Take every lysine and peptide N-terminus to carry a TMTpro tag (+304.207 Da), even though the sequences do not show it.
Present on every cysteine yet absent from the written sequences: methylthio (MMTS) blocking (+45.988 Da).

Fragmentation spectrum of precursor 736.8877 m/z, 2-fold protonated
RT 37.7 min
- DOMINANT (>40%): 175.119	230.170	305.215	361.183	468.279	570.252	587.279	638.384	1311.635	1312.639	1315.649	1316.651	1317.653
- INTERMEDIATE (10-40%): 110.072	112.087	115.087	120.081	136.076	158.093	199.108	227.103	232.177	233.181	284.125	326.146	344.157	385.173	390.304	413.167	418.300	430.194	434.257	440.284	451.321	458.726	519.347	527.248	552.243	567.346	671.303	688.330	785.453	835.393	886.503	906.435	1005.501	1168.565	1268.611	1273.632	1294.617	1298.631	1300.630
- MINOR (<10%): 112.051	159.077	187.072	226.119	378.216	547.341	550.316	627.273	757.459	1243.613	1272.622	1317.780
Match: YVAFTPEGER [0.99]
Formula: C61[13C]7H102N14[15N]2O20 | Calculated mass: 1471.7632 Da | Precursor error: -1.6 ppm | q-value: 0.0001 | From protein: Endoplasmic reticulum chaperone BiP (HSPA5, P11021) | Protein's organism: Homo sapiens | Neutral mass: 1471.761 Da
Labelled peaks: y1 175.119 | y3 361.183 | tag ion 305.215 | y5-17 570.252 | b3 638.384 | b1 468.279 | y5 587.279 | immonium F 120.081 | y9 1005.501 | b2 567.346 | a1 440.284 | b4 785.453 | int(PE) 227.103 | y8 906.435 | y1-17 158.093 | int(PEGE) 413.167 | immonium Y 136.076 | int(TP) 199.108 | b5 886.503 | int(PEG) 284.125 | y3-17 344.157 | y6-17 671.303 | immonium R-17 112.087 | y7 835.393 | y6 688.330 | int(TPEG) 385.173 | a4 757.459 | int(EG) 187.072 | int(EG-28) 159.077

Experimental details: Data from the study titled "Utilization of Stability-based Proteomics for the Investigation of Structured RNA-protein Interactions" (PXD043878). Species of origin: Homo sapiens. Experimental condition: strain: LNCaP; material: nuclear lysate. The peptides come from proteins digested with trypsin. Fragmentation: HCD; instrument: Orbitrap Exploris 480.